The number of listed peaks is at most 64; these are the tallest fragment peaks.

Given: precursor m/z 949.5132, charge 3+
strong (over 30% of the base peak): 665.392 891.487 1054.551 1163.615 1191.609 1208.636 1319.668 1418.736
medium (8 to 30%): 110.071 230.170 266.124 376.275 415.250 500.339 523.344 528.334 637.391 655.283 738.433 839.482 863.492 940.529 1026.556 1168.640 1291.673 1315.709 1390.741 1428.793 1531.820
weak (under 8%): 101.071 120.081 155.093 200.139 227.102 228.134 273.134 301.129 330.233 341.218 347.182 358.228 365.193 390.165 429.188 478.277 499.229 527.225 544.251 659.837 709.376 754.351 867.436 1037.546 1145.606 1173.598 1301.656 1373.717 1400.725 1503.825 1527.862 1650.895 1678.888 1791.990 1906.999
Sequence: (tmt)-QGIHPEYHQVIFLDTTTNFK(tmt)
Assignment confidence: 0.99
Modified residues: a TMT 6/10/11-plex tag on the N-terminus and a TMT 6/10/11-plex tag on K20
Formula: C126[13C]8H202N30[15N]2O36
Precursor error: +0.3 ppm
Share of listed intensity explained: 93%
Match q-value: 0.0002
Source protein: Large ribosomal subunit protein bL31B (rpmE2, P66195)
Neutral mass: 2845.518 Da
Assigned peaks: 101.071 immonium Q, 110.071 immonium H, 120.081 immonium F, 200.139 internal QV-CO, 227.102 internal PE, 228.134 internal QV, 230.170 whole tag, 266.124 internal HQ, 273.134 internal YH-CO, 301.129 internal YH, 330.233 a1, 341.218 internal QVI, 358.228 b1, 365.193 internal HQV, 376.275 y1, 390.165 internal PEY, 415.250 b2, 429.188 internal YHQ, 478.277 internal HQVI, 500.339 a3, 523.344 y2, 527.225 internal HPEY, 528.334 b3, 637.391 y3, 655.283 internal PEYHQ, 665.392 b4, 738.433 y4, 754.351 internal PEYHQV, 839.482 y5, 863.492 a6, 891.487 b6, 940.529 y6, 1026.556 a7, 1037.546 y7-H2O, 1054.551 b7, 1163.615 a8, 1168.640 y8, 1173.598 b8-H2O, 1191.609 b8, 1291.673 a9, 1301.656 b9-H2O, 1315.709 y9, 1319.668 b9, 1390.741 a10, 1400.725 b10-H2O, 1418.736 b10, 1428.793 y10, 1503.825 a11, 1527.862 y11, 1531.820 b11, 1650.895 a12, 1678.888 b12, 1906.999 b14

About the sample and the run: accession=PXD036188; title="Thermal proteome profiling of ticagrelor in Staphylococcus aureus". In terms of species, the sample is from Staphylococcus aureus. Recorded for this sample: tmt mix: ticagrelor doses and temperatures (2D thermal proteome profiling). Digestion enzyme: trypsin. Measured on Q Exactive.